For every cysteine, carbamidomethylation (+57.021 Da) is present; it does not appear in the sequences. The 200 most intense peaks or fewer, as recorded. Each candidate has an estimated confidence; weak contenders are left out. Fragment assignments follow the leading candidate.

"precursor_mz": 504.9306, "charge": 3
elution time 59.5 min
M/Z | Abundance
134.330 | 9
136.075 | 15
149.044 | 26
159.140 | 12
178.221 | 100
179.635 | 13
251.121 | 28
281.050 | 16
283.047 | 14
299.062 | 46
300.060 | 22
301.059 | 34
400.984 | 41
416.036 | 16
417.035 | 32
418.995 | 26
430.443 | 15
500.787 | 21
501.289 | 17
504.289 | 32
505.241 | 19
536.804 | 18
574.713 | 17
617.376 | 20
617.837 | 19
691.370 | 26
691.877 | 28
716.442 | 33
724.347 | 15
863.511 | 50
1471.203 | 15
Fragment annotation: 617.38 = y4, 716.44 = y5 +V, 863.51 = y6 +F, 500.79 = y7 2+ +H, 617.84 = y9 2+ +YA, 691.37 = y10 2+ +F, 251.12 = a2, 136.08 = imm(Y), 501.29 = y7 2+ isotope, 691.88 = y10 2+ isotope
ID: MFYAHFVLSK[GG]R
Chance of being right: 0.99
Modified residues: a diglycine remnant of ubiquitin on K10 | Chemical formula: C71H105N19O16S | Calculated mass: 1511.7707 Da | Share of listed intensity explained: 32% | Backbone bonds with an ion: 6 of 10 | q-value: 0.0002 | Taxon: Homo sapiens | Observed mass: 1511.770 Da

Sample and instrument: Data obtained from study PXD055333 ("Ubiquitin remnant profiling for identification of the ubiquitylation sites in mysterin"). Organism: Homo sapiens. The sample: strain: HEK293T; material: cells; genotype: mysterin RING finger and RZ finger mutant (H4014N/H4509A) overexpression; extract: K-ε-GG ubiquitin remnant peptide enrichment. Protease used: trypsin. Setup: Orbitrap Fusion Lumos, HCD.